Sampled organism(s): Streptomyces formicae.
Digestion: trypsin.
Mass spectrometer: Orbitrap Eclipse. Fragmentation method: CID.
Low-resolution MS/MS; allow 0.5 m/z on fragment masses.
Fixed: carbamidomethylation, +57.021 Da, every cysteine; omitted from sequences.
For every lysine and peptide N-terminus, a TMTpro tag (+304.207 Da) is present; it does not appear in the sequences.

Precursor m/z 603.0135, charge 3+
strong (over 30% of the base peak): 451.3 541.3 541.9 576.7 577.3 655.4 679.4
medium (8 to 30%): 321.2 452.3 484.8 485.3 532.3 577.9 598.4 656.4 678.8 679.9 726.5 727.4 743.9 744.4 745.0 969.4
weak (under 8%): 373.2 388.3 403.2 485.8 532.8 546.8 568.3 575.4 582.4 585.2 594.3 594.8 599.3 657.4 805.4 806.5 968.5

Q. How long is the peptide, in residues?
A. 11 residues long.

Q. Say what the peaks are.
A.
b5++	403.2
y1	451.3
y1 M+1	452.3
b6++	484.8
b7-H2O++	532.3
b7++	541.3
b8++	576.7
y2	598.4
y2 M+1	599.3
y3	655.4
y3 M+1	656.4
b10++ or y10-H2O++	678.8
y4	726.5
b5	805.4
b6	968.5

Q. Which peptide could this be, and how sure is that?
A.
- QATEAYIAGFK (high)